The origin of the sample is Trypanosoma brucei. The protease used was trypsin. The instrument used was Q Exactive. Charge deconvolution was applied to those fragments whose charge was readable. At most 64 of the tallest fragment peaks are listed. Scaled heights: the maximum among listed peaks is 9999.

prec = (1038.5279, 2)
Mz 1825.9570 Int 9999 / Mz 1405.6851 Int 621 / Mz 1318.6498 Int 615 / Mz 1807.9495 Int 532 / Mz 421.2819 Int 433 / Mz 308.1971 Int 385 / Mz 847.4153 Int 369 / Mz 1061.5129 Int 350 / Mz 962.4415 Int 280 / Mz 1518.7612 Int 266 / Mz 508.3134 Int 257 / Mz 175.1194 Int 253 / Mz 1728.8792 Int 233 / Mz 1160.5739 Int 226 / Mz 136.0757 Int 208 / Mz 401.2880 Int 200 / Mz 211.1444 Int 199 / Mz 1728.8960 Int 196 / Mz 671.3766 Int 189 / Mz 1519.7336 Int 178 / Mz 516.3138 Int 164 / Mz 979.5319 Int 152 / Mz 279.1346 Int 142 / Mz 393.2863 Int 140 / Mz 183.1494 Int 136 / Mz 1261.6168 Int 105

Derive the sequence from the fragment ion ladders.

Precursor m/z = 1038.5279, charge = 2+, neutral mass = 2075.041 Da.

y fragments, read from the C-terminus, starting with one water and one proton (19.018):
y1 175.1194: +156.1016 = R
y3 401.2880: +226.1686 = a mass that would fit L/I + L/I
y4 516.3138: +115.0258 = D
y ion 847.4153: +331.1015 = a gap (residues unknown)
y ion 962.4415: +115.0262 = D
y ion 1061.5129: +99.0714 = V
y ion 1160.5739: +99.0610 = V
y ion 1261.6168: +101.0429 = T
y ion 1318.6498: +57.0330 = G
y ion 1405.6851: +87.0353 = S
y ion 1518.7612: +113.0761 = L/I
y ion 1728.8960: +210.1348 = a gap that fits L/I + P (order open)
y ion 1825.9570: +97.0610 = P
Going from the last y ion to the whole peptide (MH+): 250.09 = a gap that fits S + Y (order open)

That gives (250.09 Da)P(210.1348 Da)LSGTVVD(331.1015 Da)D(226.1686 Da)R; these steps do not settle the rest. L is written for L/I.

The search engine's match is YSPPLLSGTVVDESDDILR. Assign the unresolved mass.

YS accounts for the 250.09 gap (calc. 250.095).
PL accounts for the 210.1348 gap (calc. 210.137).
ESD accounts for the 331.1015 gap (calc. 331.102).
IL accounts for the 226.1686 gap (calc. 226.168).
Its calculated mass is 2075.042 Da, and the precursor gives 2075.041.

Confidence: almost certain
Assignments: 136.0757 -> imm Y, 175.1194 -> y1+, 183.1494 -> PL-CO internal, 211.1444 -> PL internal, 308.1971 -> PPL internal, 401.2880 -> y3+, 421.2819 -> PPLL internal, 508.3134 -> PPLLS internal, 516.3138 -> y4+, 671.3766 -> b6+, 847.4153 -> y7+, 962.4415 -> y8+, 1061.5129 -> y9+, 1160.5739 -> y10+, 1261.6168 -> y11+, 1318.6498 -> y12+, 1405.6851 -> y13+, 1518.7612 -> y14+, 1728.8960 -> y16+, 1807.9495 -> y17-H2O+, 1825.9570 -> y17+